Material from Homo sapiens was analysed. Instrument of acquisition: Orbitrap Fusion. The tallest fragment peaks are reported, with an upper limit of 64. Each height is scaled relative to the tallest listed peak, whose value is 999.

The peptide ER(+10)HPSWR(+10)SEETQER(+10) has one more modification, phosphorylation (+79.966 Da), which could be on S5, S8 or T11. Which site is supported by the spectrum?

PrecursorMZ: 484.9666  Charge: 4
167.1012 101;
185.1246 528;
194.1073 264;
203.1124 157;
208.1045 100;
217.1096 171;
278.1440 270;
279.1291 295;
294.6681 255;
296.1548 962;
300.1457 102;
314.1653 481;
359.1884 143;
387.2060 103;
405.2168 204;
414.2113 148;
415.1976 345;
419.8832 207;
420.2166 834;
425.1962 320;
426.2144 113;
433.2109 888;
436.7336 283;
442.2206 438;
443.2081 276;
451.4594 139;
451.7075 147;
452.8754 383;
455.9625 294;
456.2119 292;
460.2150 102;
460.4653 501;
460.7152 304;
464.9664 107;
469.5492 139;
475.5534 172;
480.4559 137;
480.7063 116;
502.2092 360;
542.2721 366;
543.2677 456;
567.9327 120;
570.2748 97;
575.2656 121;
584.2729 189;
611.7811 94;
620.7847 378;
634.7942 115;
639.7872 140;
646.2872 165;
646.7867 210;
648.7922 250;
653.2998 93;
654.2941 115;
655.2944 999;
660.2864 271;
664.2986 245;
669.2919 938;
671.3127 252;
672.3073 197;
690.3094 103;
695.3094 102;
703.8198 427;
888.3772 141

The ions y9++ at 620.7847 and y7+ at 888.3772 fit S5 and not S8. What is seen for y4+ at 543.2677, y9++ at 620.7847 and y5+ at 672.3073 fits S5 and does not fit T11. With the modification at S5, the peptide reads ER(+10)HPS(ph)WR(+10)SEETQER(+10).

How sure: 90%
Other possibilities: ER(+10)HPSWR(+10)S(ph)EETQER(+10) - 5%
Fragment assignments (first sequence): 185.1246 -> y1+; 314.1653 -> y2+; 442.2206 -> y3+; 543.2677 -> y4+; 672.3073 -> y5+; 888.3772 -> y7+; 620.7847 -> y9++; 502.2092 -> y11+++; 296.1548 -> b2+; 433.2109 -> b3+; 217.1096 -> b3++; 425.1962 -> y3-NH3+; 654.2941 -> y5-H2O+; 611.7811 -> y9-H2O++; 703.8198 -> y11-H3PO4++; 278.1440 -> b2-H2O+; 279.1291 -> b2-NH3+; 415.1976 -> b3-H2O+; 208.1045 -> b3-H2O++; 300.1457 -> b5-H3PO4++; 584.2729 -> b9-H3PO4++; 648.7922 -> b10-H3PO4++; 405.2168 -> a3+; 460.4653 -> precursor-H3PO4++++; 480.4559 -> precursor-H2O++++; 480.7063 -> precursor-NH3++++; 460.7152 -> precursor-H3PO4++++ isotope